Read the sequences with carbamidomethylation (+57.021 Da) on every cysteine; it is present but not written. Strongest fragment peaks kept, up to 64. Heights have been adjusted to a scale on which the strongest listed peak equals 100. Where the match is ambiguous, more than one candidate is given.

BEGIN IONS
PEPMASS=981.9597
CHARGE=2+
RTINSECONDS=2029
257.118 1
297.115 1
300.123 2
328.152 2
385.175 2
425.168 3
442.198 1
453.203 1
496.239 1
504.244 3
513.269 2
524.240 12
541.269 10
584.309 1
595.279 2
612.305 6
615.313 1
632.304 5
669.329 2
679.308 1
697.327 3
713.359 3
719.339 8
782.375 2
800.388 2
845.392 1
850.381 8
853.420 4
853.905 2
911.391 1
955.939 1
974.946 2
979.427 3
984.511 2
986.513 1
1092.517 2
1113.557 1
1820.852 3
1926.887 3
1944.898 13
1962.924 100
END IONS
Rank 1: AANAGGVATSALEMSQNSQR (firm)
Mods: none
Elemental formula: C77H131N27O31S
Monoisotopic mass: 1961.9225 Da
Mass error: -9.0 ppm
Bonds covered: 13 of 19
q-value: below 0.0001
Assigned peaks: 504.244 -> y4, 632.304 -> y5, 719.339 -> y6, 850.381 -> y7, 979.427 -> y8, 1092.517 -> y9, 853.905 -> y17(2+), 1820.852 -> y18, 442.198 -> b6, 541.269 -> b7, 612.305 -> b8, 713.359 -> b9, 800.388 -> b10, 984.511 -> b12, 1113.557 -> b13, 845.392 -> y17-NH3(2+), 524.240 -> b7-NH3, 595.279 -> b8-NH3, 782.375 -> b10-H2O, 853.420 -> b11-H2O, 1962.924 -> prec

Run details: Protein digestion was performed with trypsin.